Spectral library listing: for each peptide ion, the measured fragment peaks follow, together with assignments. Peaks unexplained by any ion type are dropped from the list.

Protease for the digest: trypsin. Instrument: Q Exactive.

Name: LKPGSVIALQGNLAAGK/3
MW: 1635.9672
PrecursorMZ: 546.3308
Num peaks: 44
129.103 89 y_1-H2O
130.087 5 y_1-NH3
147.113 9 y_1
155.082 7 int. PG
172.071 6 int. GN
186.124 6 y_2-H2O
187.108 3 y_2-NH3
204.135 22 y_2
224.104 10 int. PGS-H2O
228.135 4 int. NL
242.114 16 int. PGS
242.150 6 b_5^2
242.187 12 b_2
275.171 36 y_3
285.156 14 int. GNL
300.130 4 int. QGN
313.187 22 int. ALQ
341.182 40 int. PGSV
346.209 34 y_4
356.193 10 int. GNLA
426.272 15 int. IALQ
436.256 7 y_9^2
454.267 26 int. PGSVI
459.293 15 y_5
525.304 27 int. PGSVIA
564.351 3 b_6-H2O
565.334 10 b_6-NH3
573.336 9 y_6
582.362 30 b_6
630.358 100 y_7
667.450 4 a_7
678.419 4 b_7-NH3
695.446 22 b_7
738.491 3 a_8
741.391 59 y_8-NH3
748.471 3 b_8-H2O
749.457 9 b_8-NH3
758.415 42 y_8
766.484 52 b_8
871.501 25 y_9
879.569 8 b_9
925.512 7 y_10-NH3
942.537 29 y_10
1055.626 10 y_11
ID confidence: 0.99

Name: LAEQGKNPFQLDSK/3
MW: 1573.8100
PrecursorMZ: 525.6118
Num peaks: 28
101.070 23 Q immonium
101.108 3 K immonium
102.055 37 E immonium
120.081 23 F immonium
129.102 100 y_1-H2O
130.086 29 y_1-NH3
147.113 41 y_1
157.134 54 a_2
185.128 29 b_2
234.145 57 y_2
329.145 3 int. AEQ
331.163 3 y_3-H2O
349.173 15 y_3
359.172 3 int. NPF
373.188 19 int. PFQ
462.257 20 y_4
486.268 3 int. PFQL
572.302 5 y_5-H2O
573.287 16 y_5-NH3
590.313 13 y_5
601.295 11 int. PFQLD
687.343 7 y_12-NH3^2
737.381 4 y_6
741.386 5 b_7
816.425 4 y_7-H2O
834.435 56 y_7
948.467 19 y_8
1133.594 8 y_10
ID confidence: 0.99